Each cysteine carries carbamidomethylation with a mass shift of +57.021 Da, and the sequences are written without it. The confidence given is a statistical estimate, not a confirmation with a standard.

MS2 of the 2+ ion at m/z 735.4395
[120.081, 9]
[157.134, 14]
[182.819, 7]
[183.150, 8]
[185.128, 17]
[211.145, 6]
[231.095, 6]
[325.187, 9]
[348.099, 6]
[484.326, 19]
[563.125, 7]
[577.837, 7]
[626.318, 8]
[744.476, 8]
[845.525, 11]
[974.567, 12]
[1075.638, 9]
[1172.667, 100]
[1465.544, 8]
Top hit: ALLPTETFIPVIR
P(correct): 99%
PTMs: none | Molecular formula: C70H116N16O18 | Monoisotopic mass: 1468.8654 Da | Mass error: -0.6 ppm | Share of listed intensity explained: 81% | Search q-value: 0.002 | From protein: HEAT repeat-containing protein 1 (HEATR1, Q9H583) | Precursor neutral mass: 1468.864 Da | Termini: one end was not made by the enzyme | Order not shown by the fragments: A1-L2, P4-T5, F8-I9, P10-R13
Annotated peaks: y10 at 1172.667, y4 at 484.326, b2 at 185.128, a2 at 157.134, y8 at 974.567, y7 at 845.525, F immonium at 120.081, int(LP-CO) at 183.150, y6 at 744.476, y10-H2O 2+ at 577.837, int(LP) at 211.145, int(TE) at 231.095

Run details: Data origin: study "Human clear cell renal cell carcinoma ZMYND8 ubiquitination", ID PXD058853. Derived from Homo sapiens. Sample details: strain: HEK293T; material: cell lysate immunoprecipitate; genotype: overexpression of tagged ZMYND8, ubiquitin and SPOP. The protease here was trypsin. Analysis was carried out on LTQ Orbitrap Elite. The peak lists were processed by MaxQuant, which moves fragments of known charge to their 1+ m/z.